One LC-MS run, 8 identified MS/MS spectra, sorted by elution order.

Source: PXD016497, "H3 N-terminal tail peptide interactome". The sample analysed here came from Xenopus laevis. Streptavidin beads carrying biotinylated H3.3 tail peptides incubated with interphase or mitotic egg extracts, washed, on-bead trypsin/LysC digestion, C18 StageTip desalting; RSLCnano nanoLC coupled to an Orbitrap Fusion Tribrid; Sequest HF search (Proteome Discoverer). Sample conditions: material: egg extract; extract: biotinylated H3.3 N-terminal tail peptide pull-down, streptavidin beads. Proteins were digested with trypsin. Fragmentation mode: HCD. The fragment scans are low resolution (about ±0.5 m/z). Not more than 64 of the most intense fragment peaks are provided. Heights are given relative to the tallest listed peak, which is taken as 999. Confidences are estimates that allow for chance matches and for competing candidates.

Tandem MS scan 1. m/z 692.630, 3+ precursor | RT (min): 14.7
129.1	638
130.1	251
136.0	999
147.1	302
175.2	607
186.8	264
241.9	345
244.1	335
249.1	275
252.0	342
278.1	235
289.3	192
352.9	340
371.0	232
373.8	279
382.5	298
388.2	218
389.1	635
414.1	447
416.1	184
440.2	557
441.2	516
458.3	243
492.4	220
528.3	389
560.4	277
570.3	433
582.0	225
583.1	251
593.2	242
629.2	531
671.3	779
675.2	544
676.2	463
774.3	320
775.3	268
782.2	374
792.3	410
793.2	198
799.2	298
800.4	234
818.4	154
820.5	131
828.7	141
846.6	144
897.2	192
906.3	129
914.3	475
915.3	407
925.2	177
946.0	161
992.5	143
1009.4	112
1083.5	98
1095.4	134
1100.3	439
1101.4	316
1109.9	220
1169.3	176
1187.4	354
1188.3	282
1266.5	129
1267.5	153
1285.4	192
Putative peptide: YIHNTYPSGEDQTEYCR (0.99)
Modified residues: none
Formula: C89H126N24O32S
Order not shown by the fragments: Y1-H3, G9-E10
Peak labels: imm Y = 136.0, y1 = 175.2, a2 = 249.1, y2 = 278.1, b3 = 414.1, b4 = 528.3, y4 = 570.3, b10++ = 582.0, b5 = 629.2, y5 = 671.3, b6 = 792.3, b6 isotope = 793.2, y6 = 799.2, b14++ = 818.4, y7-NH3 = 897.2, y7 = 914.3, y9 = 1100.3, y9 isotope = 1101.4, y10 = 1187.4, y10 isotope = 1188.3

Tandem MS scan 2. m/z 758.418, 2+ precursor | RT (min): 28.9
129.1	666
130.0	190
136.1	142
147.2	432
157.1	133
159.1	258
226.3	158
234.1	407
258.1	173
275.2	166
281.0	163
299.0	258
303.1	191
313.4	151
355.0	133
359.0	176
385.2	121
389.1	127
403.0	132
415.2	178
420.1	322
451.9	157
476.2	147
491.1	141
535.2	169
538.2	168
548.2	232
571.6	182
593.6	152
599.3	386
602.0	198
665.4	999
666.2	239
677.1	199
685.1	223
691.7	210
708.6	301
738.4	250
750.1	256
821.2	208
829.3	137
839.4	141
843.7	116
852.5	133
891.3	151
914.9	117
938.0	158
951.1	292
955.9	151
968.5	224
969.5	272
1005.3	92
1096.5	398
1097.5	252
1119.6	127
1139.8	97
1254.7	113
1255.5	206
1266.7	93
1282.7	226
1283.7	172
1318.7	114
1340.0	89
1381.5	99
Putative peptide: RQQVILTEQWSK (0.99)
Modified residues: none
Formula: C67H110N20O20
Order not shown by the fragments: R1-I5
Peak labels: a1 = 129.1, y1 = 147.2, imm W = 159.1, y2 = 234.1, a3 = 385.2, y3 = 420.1, y4 = 548.2, b6 = 738.4, b7 = 839.4, y7 = 891.3, b8 = 968.5, b9 = 1096.5, b9 isotope = 1097.5, a10 = 1254.7, b10 = 1282.7, b10 isotope = 1283.7

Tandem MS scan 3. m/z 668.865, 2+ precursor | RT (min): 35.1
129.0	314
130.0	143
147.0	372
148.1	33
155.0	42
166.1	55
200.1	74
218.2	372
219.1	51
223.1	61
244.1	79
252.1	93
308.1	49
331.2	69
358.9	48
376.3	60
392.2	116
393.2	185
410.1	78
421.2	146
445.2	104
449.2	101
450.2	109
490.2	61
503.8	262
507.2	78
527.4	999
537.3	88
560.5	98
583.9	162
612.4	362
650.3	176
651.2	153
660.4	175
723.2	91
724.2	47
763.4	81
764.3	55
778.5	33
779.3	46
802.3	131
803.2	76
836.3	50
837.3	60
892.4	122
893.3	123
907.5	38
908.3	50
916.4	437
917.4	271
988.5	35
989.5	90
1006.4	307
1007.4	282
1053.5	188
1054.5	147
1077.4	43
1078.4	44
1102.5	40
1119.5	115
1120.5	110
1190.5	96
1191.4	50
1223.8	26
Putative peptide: IGIHNDLENLAK (0.99)
Modified residues: none
Formula: C58H97N17O19
Order not shown by the fragments: none
Peak labels: y1-H2O = 129.0, y1 = 147.0, y2-H2O = 200.1, y2 = 218.2, y3 = 331.2, a4 = 393.2, b4 = 421.2, y4 = 445.2, b9++ = 503.8, a5 = 507.2, y9++ = 527.4, b10++ = 560.5, y10++ = 583.9, y11++ = 612.4, b6 = 650.3, b7 = 763.4, y7 = 802.3, y7 isotope = 803.2, b8 = 892.4, y8 = 916.4, y8 isotope = 917.4, b9-H2O = 988.5, b9-NH3 = 989.5, b9 = 1006.4, y9 = 1053.5, y9 isotope = 1054.5, b10-NH3 = 1102.5, b10 = 1119.5, b11 = 1190.5, b11 isotope = 1191.4

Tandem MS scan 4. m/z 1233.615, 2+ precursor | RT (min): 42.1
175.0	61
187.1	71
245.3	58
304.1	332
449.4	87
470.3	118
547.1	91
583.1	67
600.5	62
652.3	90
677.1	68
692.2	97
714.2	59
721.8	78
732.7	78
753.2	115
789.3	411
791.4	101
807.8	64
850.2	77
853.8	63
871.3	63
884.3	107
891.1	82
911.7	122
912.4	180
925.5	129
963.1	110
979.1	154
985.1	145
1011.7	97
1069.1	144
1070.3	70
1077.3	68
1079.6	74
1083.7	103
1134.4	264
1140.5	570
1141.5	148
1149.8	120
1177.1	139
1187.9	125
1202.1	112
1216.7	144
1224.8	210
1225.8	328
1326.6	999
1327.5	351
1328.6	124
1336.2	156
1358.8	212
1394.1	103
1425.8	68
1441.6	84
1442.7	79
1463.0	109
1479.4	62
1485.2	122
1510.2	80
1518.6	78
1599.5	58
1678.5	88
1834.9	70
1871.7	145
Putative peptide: VVNQGNGKDLDPNNIVLEQDER (0.90)
Modified residues: none
Formula: C102H168N32O39
Order not shown by the fragments: N3-G5, N6-D9, P12-V16, L17-E18, Q19-D20
Peak labels: y1 = 175.0, y2 = 304.1, a5 = 470.3, y4 = 547.1, b7-NH3 = 652.3, y12++ = 721.8, y6 = 789.3, y7-NH3 = 871.3, a9 = 884.3, b9 = 912.4, y17++ = 985.1, y20++ = 1134.4, b11 = 1140.5, b11 isotope = 1141.5, parent-H2O++ = 1224.8, y11 = 1326.6, y11 isotope = 1327.5, y12 = 1441.6, y12 isotope = 1442.7

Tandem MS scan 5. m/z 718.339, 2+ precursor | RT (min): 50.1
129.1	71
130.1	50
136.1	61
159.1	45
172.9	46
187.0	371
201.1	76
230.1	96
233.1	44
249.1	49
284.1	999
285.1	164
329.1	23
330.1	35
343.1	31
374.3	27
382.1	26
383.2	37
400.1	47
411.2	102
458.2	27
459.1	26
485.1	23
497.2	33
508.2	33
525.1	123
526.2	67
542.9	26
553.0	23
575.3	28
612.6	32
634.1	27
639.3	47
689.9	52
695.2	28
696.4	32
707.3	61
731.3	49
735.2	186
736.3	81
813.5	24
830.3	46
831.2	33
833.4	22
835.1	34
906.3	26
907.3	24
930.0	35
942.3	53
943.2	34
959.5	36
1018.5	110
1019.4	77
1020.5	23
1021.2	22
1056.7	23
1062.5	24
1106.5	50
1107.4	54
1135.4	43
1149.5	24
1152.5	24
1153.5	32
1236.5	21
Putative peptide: NDSTPPTDNPLPPA (0.90)
Modified residues: none
Formula: C61H94N16O24
Order not shown by the fragments: N1-D2, S3-T4, P5-N9, P10-L11, P13-A14
Peak labels: y2 = 187.0, b2 = 230.1, y3 = 284.1, b4-H2O = 400.1, b5-H2O = 497.2, b7-H2O = 695.2, b9 = 942.3, b9 isotope = 943.2, y10 = 1018.5, y10 isotope = 1019.4, b11-NH3 = 1135.4, b11 = 1152.5

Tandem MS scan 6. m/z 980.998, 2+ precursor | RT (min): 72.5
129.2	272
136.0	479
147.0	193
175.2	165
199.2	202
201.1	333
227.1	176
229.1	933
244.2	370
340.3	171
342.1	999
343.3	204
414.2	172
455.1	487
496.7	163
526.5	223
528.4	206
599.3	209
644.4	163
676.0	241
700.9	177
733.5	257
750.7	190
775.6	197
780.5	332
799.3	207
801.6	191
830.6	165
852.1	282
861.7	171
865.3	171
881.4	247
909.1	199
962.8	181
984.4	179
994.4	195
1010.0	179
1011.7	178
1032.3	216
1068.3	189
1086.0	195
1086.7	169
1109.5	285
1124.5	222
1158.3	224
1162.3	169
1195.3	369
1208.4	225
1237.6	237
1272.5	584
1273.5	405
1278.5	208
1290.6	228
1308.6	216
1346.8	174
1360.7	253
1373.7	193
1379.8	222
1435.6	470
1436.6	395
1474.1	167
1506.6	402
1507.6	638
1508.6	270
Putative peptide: DLLIAYYDVDYEKNVK (0.99)
Modified residues: none
Formula: C91H137N19O29
Order not shown by the fragments: D1-L2, V9-D10, Y11-V15
Peak labels: imm Y = 136.0, y1 = 147.0, a2 = 201.1, b2 = 229.1, b3 = 342.1, b4 = 455.1, y5-H2O = 599.3, y6 = 780.5, b13++ or y13-H2O++ = 801.6, y8 = 994.4, y9 = 1109.5, y10 = 1272.5, y10 isotope = 1273.5, y11 = 1435.6, y11 isotope = 1436.6, y12 = 1506.6

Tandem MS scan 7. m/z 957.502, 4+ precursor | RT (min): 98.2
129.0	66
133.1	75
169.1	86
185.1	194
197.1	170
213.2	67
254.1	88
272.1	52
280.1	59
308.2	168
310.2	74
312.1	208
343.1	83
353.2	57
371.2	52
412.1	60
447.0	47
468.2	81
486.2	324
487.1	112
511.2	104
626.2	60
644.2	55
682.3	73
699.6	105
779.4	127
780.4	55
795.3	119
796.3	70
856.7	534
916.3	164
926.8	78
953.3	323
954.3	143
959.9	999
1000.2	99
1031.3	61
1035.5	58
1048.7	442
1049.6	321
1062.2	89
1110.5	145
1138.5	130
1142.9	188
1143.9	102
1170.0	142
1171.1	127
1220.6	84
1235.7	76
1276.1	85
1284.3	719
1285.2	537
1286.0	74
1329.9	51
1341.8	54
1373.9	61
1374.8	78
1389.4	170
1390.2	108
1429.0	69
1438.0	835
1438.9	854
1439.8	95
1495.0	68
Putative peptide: ASPSSVDPVIPPIPMNEPPPGFRDILLREGPEGFAK (0.90)
Modified residues: none
Formula: C174H272N44O51S
Order not shown by the fragments: A1-S4, S5-D7, V9-I10, P12-I13, N16-E17, P19-E29, G30-K36
Peak labels: b4 = 343.1, y7++ = 353.2, b8++ = 371.2, b5-H2O = 412.1, b6-H2O = 511.2, b7-H2O = 626.2, b7 = 644.2, y19+++ = 699.6, y23+++ = 856.7, y18++ = 1000.2, y19++ = 1048.7, y29+++ = 1062.2, y21++ = 1170.0, y22++ = 1235.7, y23++ = 1284.3, y25++ = 1389.4, y26++ = 1438.0

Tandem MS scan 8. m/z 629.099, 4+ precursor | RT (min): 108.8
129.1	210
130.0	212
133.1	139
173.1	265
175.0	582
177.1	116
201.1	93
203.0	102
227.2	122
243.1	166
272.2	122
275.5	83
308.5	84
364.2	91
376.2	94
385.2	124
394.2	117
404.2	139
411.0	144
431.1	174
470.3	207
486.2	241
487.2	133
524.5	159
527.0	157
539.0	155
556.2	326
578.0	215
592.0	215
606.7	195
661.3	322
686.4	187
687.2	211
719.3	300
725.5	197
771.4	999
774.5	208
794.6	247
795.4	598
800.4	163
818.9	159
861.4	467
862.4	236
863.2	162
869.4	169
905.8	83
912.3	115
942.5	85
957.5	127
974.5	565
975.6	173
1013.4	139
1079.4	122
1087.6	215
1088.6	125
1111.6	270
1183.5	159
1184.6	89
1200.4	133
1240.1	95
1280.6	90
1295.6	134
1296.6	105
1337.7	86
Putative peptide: MAGEGRLQEVIEILLSLEKQTR (0.99)
Modified residues: none
Formula: C108H189N31O35S
Order not shown by the fragments: M1-A2, G3-E9, V10-I13, E18-K19, Q20-R22
Peak labels: y1 or a2 = 175.0, b2 = 203.0, y3 = 404.2, y5 = 661.3, y13++ = 771.4, y6 = 774.5, y7 = 861.4, y7 isotope = 862.4, y8-NH3 = 957.5, y8 = 974.5, y8 isotope = 975.6, y9 = 1087.6, y9 isotope = 1088.6, b12-H2O = 1295.6, b12-H2O isotope = 1296.6